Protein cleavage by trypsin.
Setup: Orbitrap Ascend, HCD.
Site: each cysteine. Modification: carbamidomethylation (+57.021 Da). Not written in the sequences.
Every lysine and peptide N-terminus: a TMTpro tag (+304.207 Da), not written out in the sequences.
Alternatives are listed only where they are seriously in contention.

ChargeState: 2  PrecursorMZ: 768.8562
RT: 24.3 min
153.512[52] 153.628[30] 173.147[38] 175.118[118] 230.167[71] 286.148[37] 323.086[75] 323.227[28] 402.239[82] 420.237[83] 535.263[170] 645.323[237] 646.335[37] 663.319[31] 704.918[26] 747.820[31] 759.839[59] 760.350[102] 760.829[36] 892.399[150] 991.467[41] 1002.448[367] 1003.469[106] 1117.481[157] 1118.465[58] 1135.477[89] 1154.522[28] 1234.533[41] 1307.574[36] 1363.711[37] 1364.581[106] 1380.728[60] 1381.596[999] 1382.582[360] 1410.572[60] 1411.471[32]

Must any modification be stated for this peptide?
No reportable modification.

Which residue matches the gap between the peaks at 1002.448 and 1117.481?
A residue mass of 115.027, that of aspartate (D), matches the observed gap of 115.033.

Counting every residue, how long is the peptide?
Peptide length = 12 residues.

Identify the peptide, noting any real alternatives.
DDGAGGDNEVQR [0.99]

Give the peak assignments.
{"y1 +R": 175.118, "y3 +VQ": 402.239, "y5 +NE": 645.323, "y6 +D": 760.350, "y10": 1002.448, "y11 +D": 1117.481, "b1 +D": 420.237, "b2 +D": 535.263, "b4 +GA": 663.319, "b7 +GGD": 892.399, "b9 +NE": 1135.477, "b10 +V": 1234.533, "y2-NH3": 286.148, "precursor-H2O^2+": 759.839}

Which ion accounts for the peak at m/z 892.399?
mz=892.399; ion=b7; description=the first 7 residues (DDGAGGD), charge 1+

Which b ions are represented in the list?
b1, b2, b4, b7, b9 and b10.